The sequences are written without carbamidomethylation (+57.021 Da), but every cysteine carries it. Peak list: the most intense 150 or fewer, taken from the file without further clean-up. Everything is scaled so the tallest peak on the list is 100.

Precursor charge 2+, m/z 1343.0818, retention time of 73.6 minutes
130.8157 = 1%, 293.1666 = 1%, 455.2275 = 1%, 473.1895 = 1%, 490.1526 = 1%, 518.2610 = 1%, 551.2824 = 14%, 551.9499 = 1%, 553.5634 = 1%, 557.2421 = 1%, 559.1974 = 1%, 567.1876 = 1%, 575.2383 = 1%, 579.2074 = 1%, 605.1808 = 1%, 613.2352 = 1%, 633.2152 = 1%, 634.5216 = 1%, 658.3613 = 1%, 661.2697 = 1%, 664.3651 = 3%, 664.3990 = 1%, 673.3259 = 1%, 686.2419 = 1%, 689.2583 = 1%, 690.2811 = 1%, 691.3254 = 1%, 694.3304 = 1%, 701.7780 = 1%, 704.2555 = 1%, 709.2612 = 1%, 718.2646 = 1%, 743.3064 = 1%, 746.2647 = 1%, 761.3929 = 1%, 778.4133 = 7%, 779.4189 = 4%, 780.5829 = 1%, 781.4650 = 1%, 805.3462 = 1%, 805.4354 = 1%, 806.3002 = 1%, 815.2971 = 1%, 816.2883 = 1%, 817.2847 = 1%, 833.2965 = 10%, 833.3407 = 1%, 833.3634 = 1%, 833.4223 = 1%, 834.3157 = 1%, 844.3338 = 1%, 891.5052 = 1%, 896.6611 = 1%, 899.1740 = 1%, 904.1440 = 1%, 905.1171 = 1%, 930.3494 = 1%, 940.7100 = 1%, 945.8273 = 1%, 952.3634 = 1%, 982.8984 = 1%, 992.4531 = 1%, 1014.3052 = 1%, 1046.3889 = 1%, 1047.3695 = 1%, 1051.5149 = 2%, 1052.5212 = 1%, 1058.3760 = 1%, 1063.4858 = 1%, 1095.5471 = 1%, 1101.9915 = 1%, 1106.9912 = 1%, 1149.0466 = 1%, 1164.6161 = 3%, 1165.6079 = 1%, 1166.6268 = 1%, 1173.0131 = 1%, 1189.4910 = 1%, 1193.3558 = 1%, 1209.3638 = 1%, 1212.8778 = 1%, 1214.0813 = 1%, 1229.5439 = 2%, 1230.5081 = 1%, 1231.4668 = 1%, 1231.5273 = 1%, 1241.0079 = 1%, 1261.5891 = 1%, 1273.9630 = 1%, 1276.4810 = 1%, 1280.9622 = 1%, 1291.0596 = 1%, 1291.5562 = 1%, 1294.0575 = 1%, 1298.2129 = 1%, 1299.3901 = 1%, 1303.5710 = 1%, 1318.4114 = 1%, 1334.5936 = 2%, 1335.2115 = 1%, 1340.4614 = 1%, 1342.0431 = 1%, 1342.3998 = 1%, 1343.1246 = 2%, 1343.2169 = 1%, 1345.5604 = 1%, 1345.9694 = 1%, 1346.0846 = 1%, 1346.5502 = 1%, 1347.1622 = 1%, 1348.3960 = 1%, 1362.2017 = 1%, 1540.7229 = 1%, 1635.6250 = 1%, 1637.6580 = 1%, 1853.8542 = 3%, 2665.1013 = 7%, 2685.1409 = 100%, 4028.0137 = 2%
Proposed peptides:
1. DIDECAEPDTCSQICINLPGSYK	very likely, 90%
Modifications: only the fixed ones; Molecular formula: C110H173N29O43S3; Error: +3.2 ppm; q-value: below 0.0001; From protein: Low-density lipoprotein receptor-like (ldlrb, A0A8D0DDB6); Precursor neutral mass: 2684.149 Da; Residues whose order the peaks leave open: D1-E4, D9-Q13, P19-K23
Peaks accounted for: y5+ 551.2824, y6+ +L 664.3651, y7+ +N 778.4133, y8+ +I 891.5052, y9+ +C 1051.5149, y10+ +I 1164.6161, y19++ 1106.9912, b4+ 473.1895, b5+ +C 633.2152, b6+ +A 704.2555, b7+ +E 833.2965, b8+ +P 930.3494, y7-NH3+ 761.3929, b6-H2O+ 686.2419, b7-H2O+ 815.2971, precursor+ 2685.1409, int(PDTCSQ) 689.2583, y7+ iso1 779.4189, y9+ iso1 1052.5212

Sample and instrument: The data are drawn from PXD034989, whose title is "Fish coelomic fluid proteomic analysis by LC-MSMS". Cleavage enzyme: trypsin. Instrument used: timsTOF Pro.